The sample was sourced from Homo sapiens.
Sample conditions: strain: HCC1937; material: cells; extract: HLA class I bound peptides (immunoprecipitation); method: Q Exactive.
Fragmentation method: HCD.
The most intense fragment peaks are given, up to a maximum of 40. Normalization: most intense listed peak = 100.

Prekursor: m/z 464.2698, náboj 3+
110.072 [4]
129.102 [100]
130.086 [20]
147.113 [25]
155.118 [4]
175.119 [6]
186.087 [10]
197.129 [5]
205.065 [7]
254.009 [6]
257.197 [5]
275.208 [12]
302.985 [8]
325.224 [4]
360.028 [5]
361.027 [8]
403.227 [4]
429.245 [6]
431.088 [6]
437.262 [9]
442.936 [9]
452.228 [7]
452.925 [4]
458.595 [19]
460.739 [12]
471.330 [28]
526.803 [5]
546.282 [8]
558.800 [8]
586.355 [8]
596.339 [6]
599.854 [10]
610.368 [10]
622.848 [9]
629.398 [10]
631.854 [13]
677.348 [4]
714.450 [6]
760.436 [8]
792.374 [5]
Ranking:
1. KAM[+15.9949]AMKKDPVKK - possible
2. KAMAM[+15.9949]KKDPVKK - possible
The peaks do not settle the modification site.
Taxon: Homo sapiens
Measured neutral mass: 1389.788 Da
Peaks accounted for (best match): y1-H2O at 129.102; y4 at 471.330; y1 at 147.113; y1-NH3 at 130.086; precursor-NH3 3+ at 458.595; y11 2+ at 631.854; b8 2+ at 460.739; y2 at 275.208; y11-CH4SO 2+ at 599.854; precursor-CH4SO 3+ at 442.936; b11 2+ at 622.848; y5 at 586.355; b10 2+ at 558.800; b8-NH3 2+ at 452.228; y6 at 714.450; y10 2+ at 596.339; int. PV at 197.129; y2-H2O at 257.197; int. PVK at 325.224; b7 2+ at 403.227; b6 at 677.348